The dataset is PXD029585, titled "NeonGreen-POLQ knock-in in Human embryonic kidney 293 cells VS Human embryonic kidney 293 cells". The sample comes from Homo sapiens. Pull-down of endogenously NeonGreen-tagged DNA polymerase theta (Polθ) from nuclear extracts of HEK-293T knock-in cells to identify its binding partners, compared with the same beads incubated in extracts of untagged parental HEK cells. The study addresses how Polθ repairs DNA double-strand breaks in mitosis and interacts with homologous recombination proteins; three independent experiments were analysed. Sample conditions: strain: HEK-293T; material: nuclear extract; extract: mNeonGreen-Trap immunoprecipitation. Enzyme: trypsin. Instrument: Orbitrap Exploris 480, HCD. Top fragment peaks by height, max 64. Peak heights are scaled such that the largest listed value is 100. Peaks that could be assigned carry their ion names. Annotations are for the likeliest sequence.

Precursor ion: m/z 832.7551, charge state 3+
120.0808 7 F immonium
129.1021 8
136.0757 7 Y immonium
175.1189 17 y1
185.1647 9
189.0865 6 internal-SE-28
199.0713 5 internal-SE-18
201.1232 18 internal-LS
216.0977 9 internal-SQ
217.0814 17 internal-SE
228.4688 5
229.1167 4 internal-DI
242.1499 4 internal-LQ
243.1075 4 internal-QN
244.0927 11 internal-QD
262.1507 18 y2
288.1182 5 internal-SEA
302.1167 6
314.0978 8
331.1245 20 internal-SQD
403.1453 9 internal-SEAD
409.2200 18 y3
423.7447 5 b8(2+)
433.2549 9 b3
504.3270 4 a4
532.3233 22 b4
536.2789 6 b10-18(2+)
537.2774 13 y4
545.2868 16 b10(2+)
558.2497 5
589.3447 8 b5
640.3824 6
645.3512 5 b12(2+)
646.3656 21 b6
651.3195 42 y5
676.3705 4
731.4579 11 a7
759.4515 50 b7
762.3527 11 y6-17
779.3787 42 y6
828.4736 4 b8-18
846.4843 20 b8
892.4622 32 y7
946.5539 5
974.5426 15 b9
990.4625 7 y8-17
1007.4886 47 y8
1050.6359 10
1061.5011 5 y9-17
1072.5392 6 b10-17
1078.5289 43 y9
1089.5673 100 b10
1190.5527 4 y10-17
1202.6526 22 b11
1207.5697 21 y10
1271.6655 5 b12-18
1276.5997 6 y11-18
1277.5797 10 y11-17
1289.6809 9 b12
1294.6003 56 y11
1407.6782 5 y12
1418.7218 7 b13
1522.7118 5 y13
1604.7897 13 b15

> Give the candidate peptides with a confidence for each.
1. RLYVGGLSQDISEADLQNQFSR, 99%

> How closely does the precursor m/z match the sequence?
The m/z calculates to 832.7541, so the error is +1.2 ppm.

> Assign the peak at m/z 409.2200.
The annotation at m/z 409.2200 is y3, which stands for the last 3 residues (FSR), charge 1+.

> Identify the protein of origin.
Nucleolar protein 8 (NOL8, Q76FK4), residues 9 to 30.

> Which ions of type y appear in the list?
y1, y2, y3, y4, y5, y6, y7, y8, y9, y10, y11, y12 and y13.